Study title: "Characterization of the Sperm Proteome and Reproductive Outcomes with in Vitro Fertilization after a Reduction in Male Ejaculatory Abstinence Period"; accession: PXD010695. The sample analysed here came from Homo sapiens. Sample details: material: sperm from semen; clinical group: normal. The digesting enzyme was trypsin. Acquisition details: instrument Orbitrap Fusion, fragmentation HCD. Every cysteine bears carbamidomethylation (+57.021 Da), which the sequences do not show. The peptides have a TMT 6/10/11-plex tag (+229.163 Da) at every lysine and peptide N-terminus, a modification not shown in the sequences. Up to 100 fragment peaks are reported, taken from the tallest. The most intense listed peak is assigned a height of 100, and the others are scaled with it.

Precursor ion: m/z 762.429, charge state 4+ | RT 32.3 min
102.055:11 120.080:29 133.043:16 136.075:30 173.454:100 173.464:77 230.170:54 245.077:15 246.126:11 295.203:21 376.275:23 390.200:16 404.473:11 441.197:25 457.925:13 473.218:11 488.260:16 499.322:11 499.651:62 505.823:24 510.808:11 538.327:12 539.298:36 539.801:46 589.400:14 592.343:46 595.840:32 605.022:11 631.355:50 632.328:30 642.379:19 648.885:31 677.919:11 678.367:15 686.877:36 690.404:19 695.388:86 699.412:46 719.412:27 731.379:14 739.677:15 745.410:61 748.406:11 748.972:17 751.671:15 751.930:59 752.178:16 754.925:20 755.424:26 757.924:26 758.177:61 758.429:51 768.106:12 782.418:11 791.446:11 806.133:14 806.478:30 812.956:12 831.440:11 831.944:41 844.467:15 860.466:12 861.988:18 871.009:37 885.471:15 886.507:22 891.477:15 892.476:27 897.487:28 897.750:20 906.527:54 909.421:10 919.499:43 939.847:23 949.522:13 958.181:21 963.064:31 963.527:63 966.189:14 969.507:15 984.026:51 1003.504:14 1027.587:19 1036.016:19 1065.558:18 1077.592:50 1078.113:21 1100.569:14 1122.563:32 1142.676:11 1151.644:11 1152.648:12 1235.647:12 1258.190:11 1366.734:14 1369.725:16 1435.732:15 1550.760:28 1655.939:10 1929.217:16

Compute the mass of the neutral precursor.
Subtract 1.00728 from the m/z and multiply the result by 4: 3045.687 Da.

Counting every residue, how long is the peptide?
Residue count: 17.

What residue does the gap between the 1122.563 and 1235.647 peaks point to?
The residue matching the gap of 113.084 is leucine or isoleucine (L/I), residue mass 113.084.

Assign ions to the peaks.
y1 +K 376.28 | y4 2+ +NYK 505.82 | y6 2+ +KE 748.97 | y6 3+ 499.65 | y7 2+ +D 806.48 | y8 2+ +E 871.01 | y9 2+ +A 906.53 | y10 2+ +L 963.06 | y10 3+ 642.38 | y11 2+ +E 1027.59 | y12 2+ +T 1078.11 | y13 2+ +F 1151.64 | y13 3+ 768.11 | y16 3+ +LEL 886.51 | b1 +C 390.20 | b3 +LE 632.33 | b4 +L 745.41 | b5 +F 892.48 | b7 +TE 1122.56 | b8 +L 1235.65 | b10 +AE 1435.73 | b11 +D 1550.76 | prec-H2O 4+ 757.92 | prec-NH3 4+ 758.18 | int EDKE 731.38 | imm E 102.06 | imm F 120.08 | imm C(cam) 133.04 | imm Y 136.08 | whole tag 230.17 | prec-NH3 4+ iso1 758.43

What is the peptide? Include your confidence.
CLELFTELAEDKENYKK
Probability correct: 0.99

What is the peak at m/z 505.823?
m/z 505.823 is assigned as y4 2+, that is, the last 4 residues (NYKK), charge 2+.

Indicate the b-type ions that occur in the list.
b1, b3, b4, b5, b7, b8, b10 and b11.

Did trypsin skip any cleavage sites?
No cut occurred after K12 and K16, so the count is 2.

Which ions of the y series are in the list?
y1, y4, y6, y7, y8, y9, y10, y11, y12, y13 and y16.